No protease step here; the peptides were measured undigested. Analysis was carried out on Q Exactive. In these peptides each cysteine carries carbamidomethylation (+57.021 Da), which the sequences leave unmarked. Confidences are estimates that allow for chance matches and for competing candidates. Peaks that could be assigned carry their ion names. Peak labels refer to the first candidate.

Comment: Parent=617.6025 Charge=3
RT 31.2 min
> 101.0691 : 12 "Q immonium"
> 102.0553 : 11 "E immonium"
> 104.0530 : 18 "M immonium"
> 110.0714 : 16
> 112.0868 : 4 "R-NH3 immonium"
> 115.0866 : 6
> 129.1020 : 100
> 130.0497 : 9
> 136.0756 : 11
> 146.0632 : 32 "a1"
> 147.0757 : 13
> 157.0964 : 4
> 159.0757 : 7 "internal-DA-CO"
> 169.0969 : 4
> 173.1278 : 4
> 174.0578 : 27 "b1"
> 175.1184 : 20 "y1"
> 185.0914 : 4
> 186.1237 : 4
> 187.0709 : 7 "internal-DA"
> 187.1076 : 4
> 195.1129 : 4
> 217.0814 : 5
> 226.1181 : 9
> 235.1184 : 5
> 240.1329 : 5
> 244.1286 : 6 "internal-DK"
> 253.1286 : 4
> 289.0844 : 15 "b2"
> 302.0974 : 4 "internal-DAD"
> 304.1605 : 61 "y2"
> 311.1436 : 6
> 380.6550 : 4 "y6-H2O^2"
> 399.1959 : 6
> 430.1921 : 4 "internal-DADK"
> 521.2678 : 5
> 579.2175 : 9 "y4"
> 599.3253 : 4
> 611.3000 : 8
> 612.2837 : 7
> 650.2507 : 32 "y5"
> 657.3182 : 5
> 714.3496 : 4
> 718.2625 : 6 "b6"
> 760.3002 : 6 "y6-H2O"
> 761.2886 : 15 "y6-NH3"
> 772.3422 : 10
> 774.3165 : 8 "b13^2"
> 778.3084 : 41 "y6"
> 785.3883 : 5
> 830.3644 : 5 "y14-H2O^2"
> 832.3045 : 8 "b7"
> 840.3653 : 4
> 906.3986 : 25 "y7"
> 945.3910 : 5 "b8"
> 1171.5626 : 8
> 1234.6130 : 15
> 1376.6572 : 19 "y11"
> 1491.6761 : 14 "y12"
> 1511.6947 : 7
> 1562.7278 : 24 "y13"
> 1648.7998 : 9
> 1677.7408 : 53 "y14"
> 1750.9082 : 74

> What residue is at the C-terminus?
R (arginine).

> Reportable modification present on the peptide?
Yes, report acetylation on the N-terminus.

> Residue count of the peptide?
A total of 15 residues.

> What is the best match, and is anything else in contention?
[+42.0106]-MDADKDNIKQACDER
Estimated probability: 99%

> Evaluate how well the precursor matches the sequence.
Error in ppm: -4.2 (calculated m/z 617.6051).

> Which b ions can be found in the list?
b1, b2, b6, b7, b8 and b13.